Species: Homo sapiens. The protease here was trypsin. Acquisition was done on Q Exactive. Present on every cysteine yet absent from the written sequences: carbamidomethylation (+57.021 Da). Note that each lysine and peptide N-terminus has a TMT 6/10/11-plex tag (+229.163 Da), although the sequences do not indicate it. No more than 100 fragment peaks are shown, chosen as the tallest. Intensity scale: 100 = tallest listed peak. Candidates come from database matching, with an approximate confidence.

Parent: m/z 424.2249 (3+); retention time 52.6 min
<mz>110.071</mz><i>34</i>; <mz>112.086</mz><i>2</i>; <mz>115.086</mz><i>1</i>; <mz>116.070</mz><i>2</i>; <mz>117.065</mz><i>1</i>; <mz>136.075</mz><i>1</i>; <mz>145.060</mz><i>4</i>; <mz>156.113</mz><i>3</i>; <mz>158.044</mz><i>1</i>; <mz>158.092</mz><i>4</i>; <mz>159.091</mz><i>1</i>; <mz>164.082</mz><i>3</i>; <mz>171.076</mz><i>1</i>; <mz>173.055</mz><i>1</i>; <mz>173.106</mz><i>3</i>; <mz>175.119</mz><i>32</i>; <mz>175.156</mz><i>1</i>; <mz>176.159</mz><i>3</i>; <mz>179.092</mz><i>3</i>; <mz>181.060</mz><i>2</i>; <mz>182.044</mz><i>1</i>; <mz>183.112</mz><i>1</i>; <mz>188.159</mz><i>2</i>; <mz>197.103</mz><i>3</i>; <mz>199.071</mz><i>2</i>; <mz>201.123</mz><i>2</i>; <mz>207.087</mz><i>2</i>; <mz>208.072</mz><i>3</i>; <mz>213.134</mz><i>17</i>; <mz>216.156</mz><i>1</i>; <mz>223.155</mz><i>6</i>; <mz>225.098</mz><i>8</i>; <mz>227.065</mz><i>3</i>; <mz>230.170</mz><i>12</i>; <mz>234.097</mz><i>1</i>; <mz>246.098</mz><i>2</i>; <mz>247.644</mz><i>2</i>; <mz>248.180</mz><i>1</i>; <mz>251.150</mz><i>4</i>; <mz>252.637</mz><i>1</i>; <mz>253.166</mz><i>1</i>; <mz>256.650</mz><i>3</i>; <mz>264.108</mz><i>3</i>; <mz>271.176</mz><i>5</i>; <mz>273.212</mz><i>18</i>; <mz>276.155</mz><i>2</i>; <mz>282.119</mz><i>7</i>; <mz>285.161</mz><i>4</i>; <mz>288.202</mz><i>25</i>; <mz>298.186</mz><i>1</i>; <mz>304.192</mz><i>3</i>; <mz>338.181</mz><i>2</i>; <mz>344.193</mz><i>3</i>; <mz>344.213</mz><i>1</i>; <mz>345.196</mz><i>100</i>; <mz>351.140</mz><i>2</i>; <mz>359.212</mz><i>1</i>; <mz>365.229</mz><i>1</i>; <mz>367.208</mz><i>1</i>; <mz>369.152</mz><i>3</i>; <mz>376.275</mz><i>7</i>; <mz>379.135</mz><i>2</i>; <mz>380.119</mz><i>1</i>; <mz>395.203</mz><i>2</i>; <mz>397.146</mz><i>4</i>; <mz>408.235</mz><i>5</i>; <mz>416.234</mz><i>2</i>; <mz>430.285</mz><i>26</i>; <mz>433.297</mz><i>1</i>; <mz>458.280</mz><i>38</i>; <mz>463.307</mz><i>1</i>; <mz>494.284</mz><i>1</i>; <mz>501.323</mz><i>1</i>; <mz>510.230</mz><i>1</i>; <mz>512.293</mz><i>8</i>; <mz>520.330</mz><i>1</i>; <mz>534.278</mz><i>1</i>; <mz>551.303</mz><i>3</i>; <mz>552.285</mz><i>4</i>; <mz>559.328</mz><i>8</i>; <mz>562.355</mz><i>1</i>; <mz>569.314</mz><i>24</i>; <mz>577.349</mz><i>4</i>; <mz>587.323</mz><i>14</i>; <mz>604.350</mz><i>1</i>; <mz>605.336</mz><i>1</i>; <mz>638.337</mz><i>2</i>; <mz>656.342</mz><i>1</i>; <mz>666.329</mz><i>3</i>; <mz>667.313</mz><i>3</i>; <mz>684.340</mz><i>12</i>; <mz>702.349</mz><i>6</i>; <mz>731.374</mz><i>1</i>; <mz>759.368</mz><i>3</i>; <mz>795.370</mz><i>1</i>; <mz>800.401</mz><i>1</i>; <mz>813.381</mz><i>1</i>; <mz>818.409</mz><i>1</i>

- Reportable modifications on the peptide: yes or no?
  Modified: yes (deamidation on N4).

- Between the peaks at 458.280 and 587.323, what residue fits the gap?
  That is a gap of 129.043, so it matches glutamate (E) (residue mass 129.043).

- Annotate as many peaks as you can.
  175.119 [y1], 288.202 [y2], 213.134 [y3 2+], 512.293 [y4], 256.650 [y4 2+], 569.314 [y5], 285.161 [y5 2+], 684.340 [y6], 813.381 [y7], 345.196 [b1], 458.280 [b2], 587.323 [b3], 702.349 [b4], 759.368 [b5], 158.092 [y1-NH3], 271.176 [y2-NH3], 408.235 [y3-NH3], 494.284 [y4-H2O], 247.644 [y4-H2O 2+], 551.303 [y5-H2O], 552.285 [y5-NH3], 276.155 [y5-H2O 2+], 666.329 [y6-H2O], 667.313 [y6-NH3], 795.370 [y7-H2O], 430.285 [a2], 559.328 [a3], 731.374 [a5], 117.065 [internal GS-CO], 145.060 [internal GS], 173.055 [internal N(+0.98)G], 197.103 [internal SH-CO], 207.087 [internal SH-H2O], 223.155 [internal HI-CO], 225.098 [internal SH], 251.150 [internal HI], 264.108 [internal GSH-H2O], 282.119 [internal GSH], 338.181 [internal SHI], 395.203 [internal GSHI], 397.146 [internal N(+0.98)GSH], 110.071 [Imm-H], 112.086 [Imm-R-NH3], 230.170 [whole tag]

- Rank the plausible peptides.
  DLEN(+0.98)GSHIR, 0.99

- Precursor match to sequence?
  Theoretical m/z 424.2245; mass error +1.0 ppm.

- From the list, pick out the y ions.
  y1, y2, y3, y4, y5, y6 and y7.